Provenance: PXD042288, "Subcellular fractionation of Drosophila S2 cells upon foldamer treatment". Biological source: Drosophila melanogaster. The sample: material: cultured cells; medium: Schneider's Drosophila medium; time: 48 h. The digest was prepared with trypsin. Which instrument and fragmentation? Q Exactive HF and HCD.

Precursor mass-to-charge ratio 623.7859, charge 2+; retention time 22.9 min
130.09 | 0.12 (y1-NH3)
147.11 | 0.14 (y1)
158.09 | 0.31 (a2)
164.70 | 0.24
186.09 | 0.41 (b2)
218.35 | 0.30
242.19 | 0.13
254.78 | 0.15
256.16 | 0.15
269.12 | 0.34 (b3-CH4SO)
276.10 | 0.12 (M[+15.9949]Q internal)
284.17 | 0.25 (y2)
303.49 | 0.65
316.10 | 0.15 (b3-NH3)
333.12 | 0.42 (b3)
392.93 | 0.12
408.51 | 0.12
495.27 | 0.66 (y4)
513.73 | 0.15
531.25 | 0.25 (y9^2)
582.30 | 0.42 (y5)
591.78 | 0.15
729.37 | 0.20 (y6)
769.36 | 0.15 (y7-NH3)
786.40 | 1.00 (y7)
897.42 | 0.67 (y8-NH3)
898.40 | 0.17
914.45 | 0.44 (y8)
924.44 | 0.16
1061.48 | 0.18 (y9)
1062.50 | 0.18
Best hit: NAM[+15.9949]QGFSPNHK (prob. 0.99)
Calculated monoisotopic mass: 1245.5561 Da
Precursor error: +1.0 ppm
Explained intensity: 70%
Bond coverage: 8 of 10
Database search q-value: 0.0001
Neutral mass: 1245.557 Da